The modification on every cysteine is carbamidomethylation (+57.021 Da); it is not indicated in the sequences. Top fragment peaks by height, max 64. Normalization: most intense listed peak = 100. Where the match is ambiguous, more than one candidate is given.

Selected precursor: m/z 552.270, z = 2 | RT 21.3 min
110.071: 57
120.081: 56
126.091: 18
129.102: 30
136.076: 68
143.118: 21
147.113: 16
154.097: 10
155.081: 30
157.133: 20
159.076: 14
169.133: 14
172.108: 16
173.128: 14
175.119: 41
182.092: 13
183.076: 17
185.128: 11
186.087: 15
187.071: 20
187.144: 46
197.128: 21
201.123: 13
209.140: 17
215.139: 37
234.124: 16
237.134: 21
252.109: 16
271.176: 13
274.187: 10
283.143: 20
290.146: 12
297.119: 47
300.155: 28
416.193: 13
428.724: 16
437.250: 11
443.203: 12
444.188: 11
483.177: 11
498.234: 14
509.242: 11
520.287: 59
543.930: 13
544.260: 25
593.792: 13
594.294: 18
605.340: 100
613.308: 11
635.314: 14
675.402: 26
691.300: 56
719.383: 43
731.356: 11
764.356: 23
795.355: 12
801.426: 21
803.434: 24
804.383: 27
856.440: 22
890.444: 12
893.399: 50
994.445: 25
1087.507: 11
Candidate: DALLSQADDR
P(correct): 0.90
Competing matches: -
PTMs: none
Elemental formula: C44H74N14O19
Theoretical neutral mass: 1102.5255 Da
Cleavages seen: 5 of 9
Neutral mass: 1102.525 Da
Identified fragments: 159.076 is a2; 175.119 is y1; 187.071 is b2; 290.146 is y2; 300.155 is b3; 691.300 is y6; 804.383 is y7

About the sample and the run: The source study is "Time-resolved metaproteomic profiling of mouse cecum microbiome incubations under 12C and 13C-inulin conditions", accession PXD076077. The peptides come from proteins digested with trypsin. Which instrument and fragmentation? Orbitrap Fusion and HCD.